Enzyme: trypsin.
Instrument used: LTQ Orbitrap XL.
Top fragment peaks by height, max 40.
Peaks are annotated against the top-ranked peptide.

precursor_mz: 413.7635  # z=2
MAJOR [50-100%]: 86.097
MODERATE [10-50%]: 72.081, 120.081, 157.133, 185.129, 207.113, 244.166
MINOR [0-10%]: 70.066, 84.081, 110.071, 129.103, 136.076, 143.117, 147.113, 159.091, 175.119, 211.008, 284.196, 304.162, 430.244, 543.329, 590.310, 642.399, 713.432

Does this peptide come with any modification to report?
No, nothing to report.

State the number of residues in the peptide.
7 residues in total.

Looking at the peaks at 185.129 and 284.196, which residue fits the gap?
The separation is 99.067, consistent with valine (V) at residue mass 99.068.

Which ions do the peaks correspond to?
147.113,y1 +K
244.166,y2 +P
430.244,y3 +W
543.329,y4 +L
642.399,y5 +V
713.432,y6 +A
185.129,b2 +LA
284.196,b3 +V
129.103,y1-H2O
157.133,a2
70.066,imm(P)
72.081,imm(V)
84.081,imm(K-NH3)
86.097,imm(L/I)
159.091,imm(W)

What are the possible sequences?
LAVLWPK [high]

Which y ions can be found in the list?
y1, y2, y3, y4, y5 and y6.

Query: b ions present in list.
b2 and b3.

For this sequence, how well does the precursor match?
The m/z should be 413.7629 in theory, so the error is +1.4 ppm.

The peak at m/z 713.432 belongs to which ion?
The ion at m/z 713.432 is y6, corresponding to the last 6 residues (AVLWPK), charge 1+.